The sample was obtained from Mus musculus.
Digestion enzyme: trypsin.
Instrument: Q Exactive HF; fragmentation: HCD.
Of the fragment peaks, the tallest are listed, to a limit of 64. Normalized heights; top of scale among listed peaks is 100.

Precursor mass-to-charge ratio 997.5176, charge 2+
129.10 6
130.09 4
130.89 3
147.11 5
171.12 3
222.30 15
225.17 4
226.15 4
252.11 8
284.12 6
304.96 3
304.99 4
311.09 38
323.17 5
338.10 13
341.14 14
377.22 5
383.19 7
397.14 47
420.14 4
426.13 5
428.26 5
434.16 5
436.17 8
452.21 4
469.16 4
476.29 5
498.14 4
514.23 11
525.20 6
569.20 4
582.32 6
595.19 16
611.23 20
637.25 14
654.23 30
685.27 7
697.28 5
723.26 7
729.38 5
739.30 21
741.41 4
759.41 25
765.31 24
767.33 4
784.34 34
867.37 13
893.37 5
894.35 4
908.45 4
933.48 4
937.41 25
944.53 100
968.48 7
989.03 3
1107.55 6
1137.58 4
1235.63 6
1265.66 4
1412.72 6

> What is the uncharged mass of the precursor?
The neutral mass is 1993.021 Da, from (m/z − 1.00728) × 2.

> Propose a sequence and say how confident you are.
KPDQIFQSYKPGEVMVK - secure, 99%

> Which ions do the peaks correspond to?
y(1)-H2O 129.10
y(1)-NH3 130.09
y(1) 147.11
b(2) 226.15
b(3)-H2O 323.17
y(3) 377.22
b(4)-NH3 452.21
y(4) 476.29
b(5) 582.32
b(6) 729.38
y(7)-H2O 741.41
y(7) 759.41
y(16)(2+) 933.48
b(9) 1107.55
y(10) 1137.58
b(10) 1235.63
y(11) 1265.66
y(12) 1412.72